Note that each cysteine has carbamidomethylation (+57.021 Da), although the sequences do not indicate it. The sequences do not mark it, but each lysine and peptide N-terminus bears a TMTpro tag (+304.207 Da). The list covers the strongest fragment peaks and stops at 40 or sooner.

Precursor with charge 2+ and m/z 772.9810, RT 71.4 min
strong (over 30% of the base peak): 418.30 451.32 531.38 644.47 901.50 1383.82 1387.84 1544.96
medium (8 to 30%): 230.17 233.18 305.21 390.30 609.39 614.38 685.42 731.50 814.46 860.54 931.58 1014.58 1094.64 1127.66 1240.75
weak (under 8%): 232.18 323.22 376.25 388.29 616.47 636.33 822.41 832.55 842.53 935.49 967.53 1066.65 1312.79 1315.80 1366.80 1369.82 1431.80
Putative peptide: ILISEAYK, 99%
Chemical formula: C60[13C]14H123N11[15N]4O19 | Precursor mass error: +0.2 ppm | Intensity explained: 69% | Source protein: AFG3 like matrix AAA peptidase subunit 2 (Afg3l2, F1LN92) | Protein positions: 702-709 | Precursor neutral mass: 1543.947 Da
Peak annotations:
- 451.32: y1+
- 614.38: y2+
- 685.42: y3+
- 814.46: y4+
- 901.50: y5+
- 1014.58: y6+
- 1127.66: y7+
- 418.30: b1+
- 531.38: b2+
- 644.47: b3+
- 731.50: b4+
- 860.54: b5+
- 931.58: b6+
- 1094.64: b7+
- 842.53: b5-H2O+
- 390.30: a1+
- 616.47: a3+
- 832.55: a5+
- 1066.65: a7+
- 1544.96: parent+
- 305.21: intact tag

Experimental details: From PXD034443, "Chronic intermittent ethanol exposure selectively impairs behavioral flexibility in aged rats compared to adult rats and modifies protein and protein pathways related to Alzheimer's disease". The sample was prepared from Rattus norvegicus. Sample details: material: hippocampus; time: aged (70 weeks old at start); tmt mix: ethanol gavage and water gavage rats; fraction: 14. Proteolytic enzyme: trypsin. Note that the instrument was Q Exactive HF.